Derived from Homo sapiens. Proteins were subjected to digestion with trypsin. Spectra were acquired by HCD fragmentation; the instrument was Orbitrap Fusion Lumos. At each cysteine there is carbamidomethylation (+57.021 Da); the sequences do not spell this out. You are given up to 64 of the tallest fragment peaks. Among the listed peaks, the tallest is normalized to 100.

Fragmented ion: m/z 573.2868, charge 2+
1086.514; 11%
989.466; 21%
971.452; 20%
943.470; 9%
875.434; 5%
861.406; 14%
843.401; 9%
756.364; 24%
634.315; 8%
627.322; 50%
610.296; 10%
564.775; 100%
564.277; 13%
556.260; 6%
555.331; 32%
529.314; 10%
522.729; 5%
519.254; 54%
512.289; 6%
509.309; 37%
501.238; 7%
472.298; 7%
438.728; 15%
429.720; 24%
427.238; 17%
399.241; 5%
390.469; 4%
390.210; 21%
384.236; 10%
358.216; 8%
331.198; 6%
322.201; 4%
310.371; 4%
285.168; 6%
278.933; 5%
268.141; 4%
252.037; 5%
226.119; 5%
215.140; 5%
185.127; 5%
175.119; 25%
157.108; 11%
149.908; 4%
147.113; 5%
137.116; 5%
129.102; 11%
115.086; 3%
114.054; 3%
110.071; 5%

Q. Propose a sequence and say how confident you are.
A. RQVQDESQR
Estimated confidence: 99%

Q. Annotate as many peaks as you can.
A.
157.108 → y1-H2O
175.119 → y1
268.141 → b2-NH3
285.168 → b2
384.236 → b3
390.210 → y3
501.238 → y4-H2O
512.289 → b4
519.254 → y4
564.277 → prec-H2O++
564.775 → prec-NH3++
610.296 → b5-NH3
627.322 → b5
756.364 → b6
843.401 → b7
861.406 → y7
971.452 → b8
989.466 → y8